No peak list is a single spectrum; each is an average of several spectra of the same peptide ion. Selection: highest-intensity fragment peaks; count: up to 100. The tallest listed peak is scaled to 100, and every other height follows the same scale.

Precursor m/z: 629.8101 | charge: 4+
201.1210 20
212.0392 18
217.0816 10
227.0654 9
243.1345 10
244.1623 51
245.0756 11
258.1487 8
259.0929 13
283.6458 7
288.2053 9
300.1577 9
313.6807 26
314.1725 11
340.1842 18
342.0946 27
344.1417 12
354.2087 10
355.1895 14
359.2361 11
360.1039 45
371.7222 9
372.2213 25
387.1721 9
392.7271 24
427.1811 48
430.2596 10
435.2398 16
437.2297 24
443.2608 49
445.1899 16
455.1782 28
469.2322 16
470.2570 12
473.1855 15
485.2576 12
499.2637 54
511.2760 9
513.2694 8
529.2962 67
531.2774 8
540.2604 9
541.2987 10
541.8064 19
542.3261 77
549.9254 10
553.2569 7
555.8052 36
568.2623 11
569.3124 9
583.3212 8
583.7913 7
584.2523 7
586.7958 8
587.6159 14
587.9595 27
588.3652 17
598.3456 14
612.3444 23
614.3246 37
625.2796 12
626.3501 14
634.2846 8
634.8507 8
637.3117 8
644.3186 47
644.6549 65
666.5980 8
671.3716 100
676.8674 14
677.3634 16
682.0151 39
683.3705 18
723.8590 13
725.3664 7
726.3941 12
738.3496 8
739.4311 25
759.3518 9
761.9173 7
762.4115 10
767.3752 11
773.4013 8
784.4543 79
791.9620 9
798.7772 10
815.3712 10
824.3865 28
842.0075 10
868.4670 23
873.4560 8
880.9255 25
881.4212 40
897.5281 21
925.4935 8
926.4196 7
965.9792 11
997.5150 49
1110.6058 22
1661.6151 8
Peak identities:
* 614.3246 = y5
* 873.4560 = y7 +MK
* 437.2297 = y7++
* 824.3865 = y14++
* 549.9254 = y14+++
* 880.9255 = y15++ +L
* 587.6159 = y15+++
* 965.9792 = y17++ +GI
* 644.3186 = y17+++
* 682.0151 = y18+++ +I
* 245.0756 = b2 +ED
* 360.1039 = b3 +D
* 473.1855 = b4 +I
* 499.2637 = y4-H2O
* 815.3712 = y14-H2O++
* 227.0654 = b2-H2O
* 342.0946 = b3-H2O
* 455.1782 = b4-H2O
* 568.2623 = b5-H2O
* 625.2796 = b6-H2O
* 217.0816 = a2
* 445.1899 = a4
* 344.1417 = internal DDI
* 587.9595 = y15+++ M+1
* 644.6549 = y17+++ M+1
* 881.4212 = y15++ M+1
Proposed sequence: EDDIIGILDSDDVKDMKPLNDR [fairly high, 90%]
Chemical formula: C105H174N28O41S; Backbone bonds with an ion: 8 of 21; Residues the ladder does not order: E1-D2, G6-I7, D9-D15, M16-K17, P18-R22

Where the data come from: The biological material was derived from Zea mays. Method used for fragmentation: CID.